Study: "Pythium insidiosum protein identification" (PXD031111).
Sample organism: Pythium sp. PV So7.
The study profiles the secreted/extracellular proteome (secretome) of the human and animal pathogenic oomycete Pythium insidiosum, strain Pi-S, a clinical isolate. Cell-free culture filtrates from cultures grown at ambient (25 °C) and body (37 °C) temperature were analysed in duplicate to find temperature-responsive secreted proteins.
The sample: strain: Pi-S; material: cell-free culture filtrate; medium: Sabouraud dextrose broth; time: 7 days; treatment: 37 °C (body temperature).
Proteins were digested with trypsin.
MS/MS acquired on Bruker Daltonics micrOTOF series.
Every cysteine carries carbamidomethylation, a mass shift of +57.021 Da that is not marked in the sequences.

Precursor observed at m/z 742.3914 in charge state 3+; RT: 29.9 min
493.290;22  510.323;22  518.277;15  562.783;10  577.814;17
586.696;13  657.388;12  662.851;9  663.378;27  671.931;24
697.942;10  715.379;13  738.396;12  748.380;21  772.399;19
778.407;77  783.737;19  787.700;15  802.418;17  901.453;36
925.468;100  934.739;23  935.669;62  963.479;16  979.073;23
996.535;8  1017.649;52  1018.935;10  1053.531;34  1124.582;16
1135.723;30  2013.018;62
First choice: VISPIFDELSAQFDGIQFAK (very high)
Mods: none
Chemical formula: C104H157N23O31
Calculated monoisotopic mass: 2224.1416 Da
Mass error: +4.8 ppm
Matched intensity: 52%
From protein: Thioredoxin domain-containing protein (P43SY_003096, A0AAD5QEF7)
Residues: 63-82
Observed mass: 2224.152 Da
Peaks accounted for: 510.323: b5, 518.277: y9-H2O 2+, 562.783: y10 2+, 657.388: b6, 662.851: y12 2+, 663.378: y6, 778.407: y7, 901.453: b8, 925.468: y8, 963.479: y17 2+, 996.535: b9-H2O, 1053.531: y9, 1124.582: y10, 2013.018: y18